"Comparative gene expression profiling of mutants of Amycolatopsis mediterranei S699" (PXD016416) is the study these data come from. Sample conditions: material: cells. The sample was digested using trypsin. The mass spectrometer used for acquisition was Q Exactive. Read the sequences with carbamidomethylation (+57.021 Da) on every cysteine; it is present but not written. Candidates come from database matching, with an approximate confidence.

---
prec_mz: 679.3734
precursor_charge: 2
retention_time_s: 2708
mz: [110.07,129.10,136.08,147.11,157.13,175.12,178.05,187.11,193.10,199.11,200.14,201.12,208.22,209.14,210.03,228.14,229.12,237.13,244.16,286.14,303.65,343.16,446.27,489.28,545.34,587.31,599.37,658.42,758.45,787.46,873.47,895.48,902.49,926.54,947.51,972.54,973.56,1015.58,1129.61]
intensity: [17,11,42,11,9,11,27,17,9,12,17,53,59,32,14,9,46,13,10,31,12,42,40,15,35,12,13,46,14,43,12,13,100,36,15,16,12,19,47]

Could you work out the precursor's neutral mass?
It is 1356.732 Da, since (m/z − 1.00728) × 2 gives that value.

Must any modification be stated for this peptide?
No, none.

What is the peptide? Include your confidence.
* VENLDELVTVAR 0.99

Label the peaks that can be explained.
y1 175.12; NL-28 internal 200.14; a2 201.12; NL internal 228.14; b2 229.12; b3 343.16; y4 446.27; y5 545.34; y6 658.42; y7 787.46; y8 902.49; y9 1015.58; y10 1129.61

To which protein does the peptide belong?
ATP-dependent DNA helicase (RAM_04075, A0A9R0NRL6), residues 537 to 548.

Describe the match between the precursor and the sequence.
The calculated m/z comes out at 679.3697, for an error of +5.4 ppm.

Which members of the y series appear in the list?
y1, y4, y5, y6, y7, y8, y9 and y10.

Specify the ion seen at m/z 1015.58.
The ion observed at m/z 1015.58 is y9. It represents the last 9 residues (LDELVTVAR), charge 1+.